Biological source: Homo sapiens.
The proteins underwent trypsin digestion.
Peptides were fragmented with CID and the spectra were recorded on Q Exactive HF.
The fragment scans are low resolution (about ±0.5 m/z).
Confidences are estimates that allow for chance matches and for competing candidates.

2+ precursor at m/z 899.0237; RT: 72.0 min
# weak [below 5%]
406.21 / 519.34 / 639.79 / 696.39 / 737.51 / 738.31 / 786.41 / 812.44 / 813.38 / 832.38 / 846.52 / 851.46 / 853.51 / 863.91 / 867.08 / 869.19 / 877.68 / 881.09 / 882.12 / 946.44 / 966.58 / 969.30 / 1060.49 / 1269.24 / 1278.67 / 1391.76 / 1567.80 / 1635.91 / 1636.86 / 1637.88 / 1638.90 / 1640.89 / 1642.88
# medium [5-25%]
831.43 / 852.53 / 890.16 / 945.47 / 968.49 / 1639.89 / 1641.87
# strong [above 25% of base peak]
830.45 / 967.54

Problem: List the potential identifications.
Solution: (+304.21)-K(+304.21)DDPTLLSSGR
Certainty: near certain
Alternatives: -

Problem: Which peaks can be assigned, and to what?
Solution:
406.21	y4
830.45	y8
945.47	y9
1060.49	y10
737.51	b1
852.53	b2
967.54	b3
812.44	y8-18
890.16	precursor-18^2
831.43	y8 iso1
853.51	b2 iso1
946.44	y9 iso1
968.49	b3 iso1

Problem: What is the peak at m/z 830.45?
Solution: m/z 830.45 is due to y8, that is, the last 8 residues (PTLLSSGR), charge 1+.

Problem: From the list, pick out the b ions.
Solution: b1, b2 and b3.